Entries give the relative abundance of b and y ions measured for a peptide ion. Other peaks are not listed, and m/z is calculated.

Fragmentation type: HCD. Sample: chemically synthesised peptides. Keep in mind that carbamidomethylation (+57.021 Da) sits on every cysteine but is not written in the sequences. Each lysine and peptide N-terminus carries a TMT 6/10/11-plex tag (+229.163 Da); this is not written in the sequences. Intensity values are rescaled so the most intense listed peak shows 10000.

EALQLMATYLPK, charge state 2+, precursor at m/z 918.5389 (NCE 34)
(359.213 1400)(b1) (376.276 800)(y1) (430.250 1801)(b2)
(473.328 10000)(y2) (543.334 1899)(b3) (586.413 1400)(y3)
(671.393 2700)(b4) (749.476 800)(y4) (784.477 2300)(b5)
(850.524 800)(y5) (915.517 1500)(b6) (921.561 1000)(y6)
(986.554 1100)(b7) (1052.601 800)(y7) (1087.602 1000)(b8)
(1165.685 500)(y8) (1250.665 500)(b9) (1293.744 300)(y9)
(1363.749 1100)(b10) (1406.828 100)(y10) (1477.865 100)(y11)

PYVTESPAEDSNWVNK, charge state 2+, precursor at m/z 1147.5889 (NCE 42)
(327.223 700)(b1) (376.276 4399)(y1) (490.286 10000)(b2)
(589.355 6699)(b3) (690.402 3201)(b4) (775.466 1500)(y4)
(819.445 3999)(b5) (889.509 500)(y5) (906.477 2800)(b6)
(976.541 1100)(y6) (1003.530 300)(b7) (1074.567 400)(b8)
(1318.636 400)(b10) (1388.701 400)(y10)

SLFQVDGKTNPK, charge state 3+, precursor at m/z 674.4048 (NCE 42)
(317.202 7300)(b1) (376.276 3201)(y1) (430.286 4800)(b2)
(473.328 10000)(y2) (523.342 200)(y5++) (551.853 4900)(y6++)
(577.355 2900)(b3) (587.371 1300)(y3) (609.366 500)(y7++)
(658.901 400)(y8++) (667.398 600)(b8++) (688.419 1600)(y4)
(705.413 3501)(b4) (717.922 200)(b9++) (722.930 400)(y9++)
(774.943 600)(b10++) (796.464 500)(y10++) (804.482 900)(b5)
(853.006 200)(y11++) (919.509 2500)(b6) (976.530 300)(b7)
(1102.698 200)(y6) (1217.725 300)(y7) (1316.794 100)(y8)

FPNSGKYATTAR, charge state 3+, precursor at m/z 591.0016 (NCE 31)
(175.119 2856)(y1) (377.239 2856)(b1) (697.883 10000)(y11++)
(763.424 1428)(b10++) (798.943 1428)(b11++)

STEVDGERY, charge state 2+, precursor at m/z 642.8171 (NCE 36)
(182.081 500)(y1) (317.202 1100)(b1) (338.182 1500)(y2)
(418.250 700)(b2) (524.246 10000)(y4) (547.292 4099)(b3)
(552.280 1400)(b8++) (639.273 700)(y5) (646.361 2200)(b4)
(738.342 900)(y6) (761.388 8799)(b5) (818.409 1899)(b6)
(867.384 400)(y7) (947.452 2100)(b7) (968.432 1100)(y8)